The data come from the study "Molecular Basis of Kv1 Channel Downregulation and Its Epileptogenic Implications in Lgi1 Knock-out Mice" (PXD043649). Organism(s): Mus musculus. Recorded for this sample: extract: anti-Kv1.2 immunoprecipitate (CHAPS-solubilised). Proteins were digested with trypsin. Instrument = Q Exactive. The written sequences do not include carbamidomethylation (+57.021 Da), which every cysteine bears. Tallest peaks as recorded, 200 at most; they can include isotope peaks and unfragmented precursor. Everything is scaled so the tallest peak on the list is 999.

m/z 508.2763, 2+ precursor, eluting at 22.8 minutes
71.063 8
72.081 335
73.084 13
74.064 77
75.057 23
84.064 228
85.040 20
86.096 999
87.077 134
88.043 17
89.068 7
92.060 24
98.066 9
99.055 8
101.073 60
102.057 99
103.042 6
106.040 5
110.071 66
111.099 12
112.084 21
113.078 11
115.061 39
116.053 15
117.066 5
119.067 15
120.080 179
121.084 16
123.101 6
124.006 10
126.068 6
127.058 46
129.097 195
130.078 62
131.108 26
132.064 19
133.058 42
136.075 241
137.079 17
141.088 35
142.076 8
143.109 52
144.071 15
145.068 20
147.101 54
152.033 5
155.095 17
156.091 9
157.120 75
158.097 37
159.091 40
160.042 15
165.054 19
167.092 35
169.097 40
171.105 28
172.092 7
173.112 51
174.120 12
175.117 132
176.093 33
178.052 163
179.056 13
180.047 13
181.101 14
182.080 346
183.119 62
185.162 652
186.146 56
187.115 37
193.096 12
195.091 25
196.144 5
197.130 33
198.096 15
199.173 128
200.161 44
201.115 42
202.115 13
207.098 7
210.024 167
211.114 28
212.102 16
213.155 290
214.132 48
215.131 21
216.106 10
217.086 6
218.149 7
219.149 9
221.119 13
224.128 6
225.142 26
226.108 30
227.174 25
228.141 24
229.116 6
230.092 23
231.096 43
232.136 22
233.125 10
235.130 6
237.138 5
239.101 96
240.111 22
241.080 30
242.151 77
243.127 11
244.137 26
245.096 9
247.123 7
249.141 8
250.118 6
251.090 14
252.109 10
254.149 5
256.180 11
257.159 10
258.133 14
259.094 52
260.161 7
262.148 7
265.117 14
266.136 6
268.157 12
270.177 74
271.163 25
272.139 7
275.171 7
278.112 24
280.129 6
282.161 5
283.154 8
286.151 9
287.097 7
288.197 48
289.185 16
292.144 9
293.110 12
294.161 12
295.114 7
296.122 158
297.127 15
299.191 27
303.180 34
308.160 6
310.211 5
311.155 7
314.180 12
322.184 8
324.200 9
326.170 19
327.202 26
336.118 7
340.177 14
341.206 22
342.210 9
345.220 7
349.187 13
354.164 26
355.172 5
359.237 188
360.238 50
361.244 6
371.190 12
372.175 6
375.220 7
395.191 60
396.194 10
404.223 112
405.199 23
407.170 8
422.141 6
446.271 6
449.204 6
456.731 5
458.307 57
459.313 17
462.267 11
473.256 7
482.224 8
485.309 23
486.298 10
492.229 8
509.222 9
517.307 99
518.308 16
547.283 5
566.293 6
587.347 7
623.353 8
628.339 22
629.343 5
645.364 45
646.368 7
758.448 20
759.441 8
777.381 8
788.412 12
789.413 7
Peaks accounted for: 175.117 = y1 +R, 232.136 = y2 +G, 303.180 = y3 +A, 404.223 = y4 +T, 517.307 = y5 +I, 645.364 = y6 +Q, 758.448 = y7 +L, 371.190 = b3 +QEL, 286.151 = y3-NH3, 628.339 = y6-NH3, 314.180 = y6-H2O++, 241.080 = b2-NH3, 354.164 = b3-NH3, 482.224 = b4-NH3, 86.096 = imm(L/I), 518.308 = y5 13C, 629.343 = y6-NH3 13C, 646.368 = y6 13C
Matches:
1. QELQITAGR (0.90)
Modifications: none; Elemental formula: C42H74N14O15; Error: -7.6 ppm; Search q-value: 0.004; Neutral mass: 1014.538 Da; Order not shown by the fragments: Q1-E2